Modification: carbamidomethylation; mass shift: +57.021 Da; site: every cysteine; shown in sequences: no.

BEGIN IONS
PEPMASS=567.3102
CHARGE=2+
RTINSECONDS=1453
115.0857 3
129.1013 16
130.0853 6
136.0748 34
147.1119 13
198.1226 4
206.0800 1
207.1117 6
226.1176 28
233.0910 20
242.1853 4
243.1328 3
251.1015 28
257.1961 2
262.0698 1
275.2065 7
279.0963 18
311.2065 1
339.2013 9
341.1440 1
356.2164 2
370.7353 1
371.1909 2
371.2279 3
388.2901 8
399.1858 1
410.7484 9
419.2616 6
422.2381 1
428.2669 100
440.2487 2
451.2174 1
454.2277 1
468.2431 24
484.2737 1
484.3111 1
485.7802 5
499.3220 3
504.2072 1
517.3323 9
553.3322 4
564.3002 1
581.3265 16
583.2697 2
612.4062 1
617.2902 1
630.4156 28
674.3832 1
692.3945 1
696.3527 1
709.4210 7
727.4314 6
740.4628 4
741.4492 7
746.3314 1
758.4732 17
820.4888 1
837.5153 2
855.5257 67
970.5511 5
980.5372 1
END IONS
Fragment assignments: y1 +K (147.1119), y2 +K (275.2065), y3 +I (388.2901), y4 +E (517.3323), y5 +I (630.4156), y6 +Q (758.4732), y7 +P (855.5257), y7++ (428.2669), y8 +D (970.5511), y8++ (485.7802), b2 +YD (279.0963), b4 +PQ (504.2072), b5 +I (617.2902), b6 +E (746.3314), y1-H2O (129.1013), y1-NH3 (130.0853), y2-H2O (257.1961), y4-H2O (499.3220), y5-H2O (612.4062), y6-H2O (740.4628), y6-NH3 (741.4492), y6-H2O++ (370.7353), y6-NH3++ (371.2279), y7-H2O (837.5153), y7-H2O++ (419.2616), a2 (251.1015), int. PQ-CO (198.1226), int. PQ (226.1176), int. IK (242.1853), int. IE (243.1328), int. PQI (339.2013), int. DPQ (341.1440), int. IEI (356.2164), int. QIE (371.1909), int. DPQI (454.2277), int. PQIE (468.2431), int. QIEI (484.2737), int. IEIK (484.3111), int. PQIEI (581.3265), int. PQIEIK (709.4210), immonium Y (136.0748)
Match: YDPQIEIKK - high, 99%
Molecular formula: C52H84N12O16
Source protein: Peptidase family S33 (Fjoh_1717, A5FJ69)
Protein positions: 229-237
Taxon: Flavobacterium johnsoniae
Precursor neutral mass: 1132.606 Da
Order taken from the database: none

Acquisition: Sampled organism(s): Flavobacterium johnsoniae UW101. Sample conditions: strain: UW101; material: soluble fraction; extract: SDS-PAGE gel bands, trypsin digest. The proteins were cleaved with trypsin. The data come from Orbitrap Fusion Lumos.